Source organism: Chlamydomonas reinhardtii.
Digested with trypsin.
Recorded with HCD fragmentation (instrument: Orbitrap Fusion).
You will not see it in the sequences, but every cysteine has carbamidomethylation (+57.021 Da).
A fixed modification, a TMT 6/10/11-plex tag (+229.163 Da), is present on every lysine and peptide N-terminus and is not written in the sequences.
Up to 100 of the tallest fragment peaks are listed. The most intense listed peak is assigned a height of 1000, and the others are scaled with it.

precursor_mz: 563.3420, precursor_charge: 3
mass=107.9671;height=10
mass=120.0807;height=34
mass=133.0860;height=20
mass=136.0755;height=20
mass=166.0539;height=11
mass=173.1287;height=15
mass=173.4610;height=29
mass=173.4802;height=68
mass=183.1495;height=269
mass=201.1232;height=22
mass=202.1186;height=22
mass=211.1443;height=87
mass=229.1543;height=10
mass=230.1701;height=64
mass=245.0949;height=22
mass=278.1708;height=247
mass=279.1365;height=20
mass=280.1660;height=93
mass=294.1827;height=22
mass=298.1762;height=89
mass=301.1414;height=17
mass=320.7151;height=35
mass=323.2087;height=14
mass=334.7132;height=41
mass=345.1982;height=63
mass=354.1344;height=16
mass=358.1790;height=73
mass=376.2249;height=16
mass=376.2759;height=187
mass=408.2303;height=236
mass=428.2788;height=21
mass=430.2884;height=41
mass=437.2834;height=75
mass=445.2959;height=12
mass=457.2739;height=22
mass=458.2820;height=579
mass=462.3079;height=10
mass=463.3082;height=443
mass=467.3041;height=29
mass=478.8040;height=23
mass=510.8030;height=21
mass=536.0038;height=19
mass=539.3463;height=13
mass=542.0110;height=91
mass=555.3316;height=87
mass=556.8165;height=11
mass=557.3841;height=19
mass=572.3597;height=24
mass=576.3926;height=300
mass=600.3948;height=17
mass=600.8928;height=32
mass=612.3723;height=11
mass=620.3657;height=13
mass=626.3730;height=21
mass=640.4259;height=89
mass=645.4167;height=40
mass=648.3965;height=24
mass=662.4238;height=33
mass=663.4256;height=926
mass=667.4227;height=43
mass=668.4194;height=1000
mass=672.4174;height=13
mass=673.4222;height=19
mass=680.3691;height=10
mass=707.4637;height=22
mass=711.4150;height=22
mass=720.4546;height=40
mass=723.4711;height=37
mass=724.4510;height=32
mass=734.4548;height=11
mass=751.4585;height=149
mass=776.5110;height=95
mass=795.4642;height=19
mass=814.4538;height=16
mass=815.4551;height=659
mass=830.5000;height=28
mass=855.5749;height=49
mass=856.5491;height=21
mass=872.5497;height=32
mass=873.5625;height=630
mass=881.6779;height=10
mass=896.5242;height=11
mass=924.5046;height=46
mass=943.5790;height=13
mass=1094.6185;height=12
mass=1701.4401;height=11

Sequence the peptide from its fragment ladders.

Charge 3+ and m/z 563.3420 put the neutral mass of the precursor at 1687.004 Da.

y ladder from the C-terminus, baseline water + proton = 19.018:
y1 376.2759: +357.2581 = K(+229.16)
y2 463.3082: +87.0323 = S
y3 576.3926: +113.0844 = L/I
y4 663.4256: +87.0330 = S
y5 776.5110: +113.0854 = L/I
y6 873.5625: +97.0515 = P
Delta mass, final y ion to intact peptide (MH+): 814.45 = residues not identified by this step

b series, read from the N-terminus, beginning at a proton (1.007):
b1 345.1982: +344.1909 = D with the terminal +229.16
b2 458.2820: +113.0838 = L/I
b3 555.3316: +97.0496 = P
b4 668.4194: +113.0878 = L/I
b5 815.4551: +147.0357 = M(+15.99)

The spectrum matches DIPIM[Oxidation]PLSLSK, whose calculated mass is 1687.000 Da. The mass differences alone cannot distinguish L from I.

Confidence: confident, 99%
Interpreted peaks: y1 = 376.2759 | y2 = 463.3082 | y3 = 576.3926 | y4 = 663.4256 | y5 = 776.5110 | y6 = 873.5625 | y6^2 = 437.2834 | y7^2 = 510.8030 | y10^2 = 672.4174 | b1 = 345.1982 | b2 = 458.2820 | b3 = 555.3316 | b4 = 668.4194 | b5 = 815.4551 | y2-H2O = 445.2959 | y4-H2O = 645.4167 | y4-H2O^2 = 323.2087 | y6-H2O^2 = 428.2788 | y7-CH4SO^2 = 478.8040 | b5-CH4SO = 751.4585 | b8-H2O = 1094.6185 | a2 = 430.2884 | a4 = 640.4259 | p-CH4SO^3 = 542.0110 | int(LS-CO) = 173.1287 | int(IP-CO) = 183.1495 | int(LS) = 201.1232 | int(IP) = 211.1443 | int(M[Oxidation]P) = 245.0949 | int(PLS-H2O) = 280.1660 | int(PLS) = 298.1762 | int(PIM[Oxidation]) = 358.1790 | intact tag = 230.1701